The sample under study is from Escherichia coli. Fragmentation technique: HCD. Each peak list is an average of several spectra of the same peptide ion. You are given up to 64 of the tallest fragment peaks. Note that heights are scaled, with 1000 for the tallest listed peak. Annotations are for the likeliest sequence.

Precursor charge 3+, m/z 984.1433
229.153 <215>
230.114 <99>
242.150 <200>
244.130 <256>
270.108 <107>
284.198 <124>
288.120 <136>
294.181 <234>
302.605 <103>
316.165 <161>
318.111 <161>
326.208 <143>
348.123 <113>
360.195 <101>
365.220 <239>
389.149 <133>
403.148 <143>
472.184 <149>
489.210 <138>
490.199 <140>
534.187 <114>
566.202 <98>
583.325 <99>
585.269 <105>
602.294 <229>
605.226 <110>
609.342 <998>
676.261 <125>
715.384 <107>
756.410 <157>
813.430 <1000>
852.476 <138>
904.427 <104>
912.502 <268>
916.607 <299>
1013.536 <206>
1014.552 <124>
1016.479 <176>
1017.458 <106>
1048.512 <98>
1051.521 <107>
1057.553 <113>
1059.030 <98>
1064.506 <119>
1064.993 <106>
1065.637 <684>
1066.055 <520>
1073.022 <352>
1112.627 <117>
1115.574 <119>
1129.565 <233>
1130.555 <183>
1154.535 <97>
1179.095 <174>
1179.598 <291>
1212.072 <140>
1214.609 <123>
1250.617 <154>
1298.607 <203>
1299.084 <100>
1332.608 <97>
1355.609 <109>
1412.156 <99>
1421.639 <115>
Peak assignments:
y2 294.181
y3 365.220
y5 609.342
y6 756.410
y7 813.430
y8 912.502
y9 1013.536
b5 489.210
b6 602.294
b7 715.384
b5-17 472.184
b6-17 585.269
int. VAA 242.150
int. IVA 284.198
int. PFA 316.165
y9 iso1 1014.552
Possible sequences:
  PGGYNLIVAAM[Oxidation]DIADYPC[Carbamidomethyl]TVGFPFAFK | 0.85
Mods: oxidation on M11 and carbamidomethylation on C18
Residues the ladder does not order: P1-N5, V8-C18, P23-F24, F26-K27